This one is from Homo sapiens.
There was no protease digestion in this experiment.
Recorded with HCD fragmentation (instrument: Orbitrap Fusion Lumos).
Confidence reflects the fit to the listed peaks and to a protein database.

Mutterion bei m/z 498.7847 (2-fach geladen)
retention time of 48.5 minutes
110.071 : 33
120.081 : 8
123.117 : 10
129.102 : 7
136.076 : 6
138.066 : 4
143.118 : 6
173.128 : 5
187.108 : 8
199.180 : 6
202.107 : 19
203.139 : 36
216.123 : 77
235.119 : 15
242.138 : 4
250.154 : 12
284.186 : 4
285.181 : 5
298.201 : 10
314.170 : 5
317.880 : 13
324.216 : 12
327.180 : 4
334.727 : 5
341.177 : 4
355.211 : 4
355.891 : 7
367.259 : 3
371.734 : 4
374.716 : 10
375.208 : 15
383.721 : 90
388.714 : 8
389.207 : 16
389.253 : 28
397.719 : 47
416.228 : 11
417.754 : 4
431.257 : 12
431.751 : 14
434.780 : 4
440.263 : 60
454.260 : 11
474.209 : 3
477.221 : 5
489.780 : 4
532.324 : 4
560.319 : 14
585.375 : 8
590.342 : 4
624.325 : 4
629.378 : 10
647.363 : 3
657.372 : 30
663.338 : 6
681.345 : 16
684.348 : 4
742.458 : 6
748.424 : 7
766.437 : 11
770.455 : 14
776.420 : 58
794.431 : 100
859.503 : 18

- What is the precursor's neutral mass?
  First m/z − 1.00728, then × 2: 995.555 Da.

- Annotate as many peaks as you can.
  203.139 y(2), 859.503 y(8), 235.119 b(2), 624.325 b(5), 681.345 b(6), 341.177 b(6)(2+), 794.431 b(7), 397.719 b(7)(2+), 454.260 b(8)(2+), 663.338 b(6)-H2O, 776.420 b(7)-H2O, 388.714 b(7)-H2O(2+), 389.207 b(7)-NH3(2+), 766.437 a(7), 489.780 prec-H2O(2+), 657.372 internal PKNFGL, 110.071 immonium H, 120.081 immonium F

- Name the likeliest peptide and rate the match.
  HPKNFGLIA [very high, 99%]

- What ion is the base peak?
  m/z 794.431, ion b(7), the first 7 residues (HPKNFGL), charge 1+.